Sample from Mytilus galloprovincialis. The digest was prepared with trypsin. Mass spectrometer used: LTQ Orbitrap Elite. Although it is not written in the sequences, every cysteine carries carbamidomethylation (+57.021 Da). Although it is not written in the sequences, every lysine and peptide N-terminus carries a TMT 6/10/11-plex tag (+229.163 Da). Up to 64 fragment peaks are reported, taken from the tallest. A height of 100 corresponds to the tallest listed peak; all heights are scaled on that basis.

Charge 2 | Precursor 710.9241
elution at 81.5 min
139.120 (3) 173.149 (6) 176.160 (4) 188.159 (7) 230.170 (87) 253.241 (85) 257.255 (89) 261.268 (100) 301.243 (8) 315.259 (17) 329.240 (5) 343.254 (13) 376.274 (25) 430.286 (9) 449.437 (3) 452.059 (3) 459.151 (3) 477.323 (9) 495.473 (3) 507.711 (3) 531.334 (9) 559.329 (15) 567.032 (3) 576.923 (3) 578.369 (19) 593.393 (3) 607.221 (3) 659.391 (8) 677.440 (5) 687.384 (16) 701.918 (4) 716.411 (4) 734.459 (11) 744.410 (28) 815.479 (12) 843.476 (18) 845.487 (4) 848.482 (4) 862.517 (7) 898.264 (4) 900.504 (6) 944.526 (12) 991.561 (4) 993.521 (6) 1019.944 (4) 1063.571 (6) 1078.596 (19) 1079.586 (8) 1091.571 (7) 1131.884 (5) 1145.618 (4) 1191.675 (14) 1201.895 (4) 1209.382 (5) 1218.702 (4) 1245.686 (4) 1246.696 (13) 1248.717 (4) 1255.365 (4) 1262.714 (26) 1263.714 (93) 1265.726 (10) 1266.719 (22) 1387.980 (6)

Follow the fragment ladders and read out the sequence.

Precursor: m/z 710.9241; charge: 2+; neutral mass: 1419.834 Da.

We read the y series from the C-terminus, starting from water plus a proton (19.018):
y1 376.274: +357.256 = K(+229.16)
y2 477.323: +101.049 = T
y3 578.369: +101.046 = T
y4 677.440: +99.071 = V
y5 734.459: +57.019 = G
y6 862.517: +128.058 = Q
y7 991.561: +129.044 = E
y8 1078.596: +87.035 = S
Intact peptide (MH+) less the final y ion: 342.24 = L/I with the terminal +229.16

Beginning at a proton (1.007), read the b ions from the N-terminus:
b1 343.254: +342.247 = L/I with the terminal +229.16
b2 430.286: +87.032 = S
b3 559.329: +129.043 = E
b4 687.384: +128.055 = Q
b5 744.410: +57.026 = G
b6 843.476: +99.066 = V
b7 944.526: +101.050 = T
Between the last b ion and the whole peptide (MH+ - H2O): 458.30 = maybe K(+229.16) + T; order not shown

Spectrum assigned to LSEQGVTTK (calc. 1419.834 Da). Caveat: nothing in these steps tells L from I.

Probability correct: 99%
Annotation: 230.170 whole tag; 744.410 b5; 376.274 y1; 578.369 y3; 1078.596 y8; 843.476 b6; 315.259 a1; 687.384 b4; 559.329 b3; 343.254 b1; 944.526 b7; 815.479 a6; 734.459 y5; 531.334 a3; 477.323 y2; 430.286 b2; 659.391 a4; 862.517 y6; 677.440 y4; 845.487 y6-NH3; 991.561 y7; 701.918 precursor-H2O++; 716.411 a5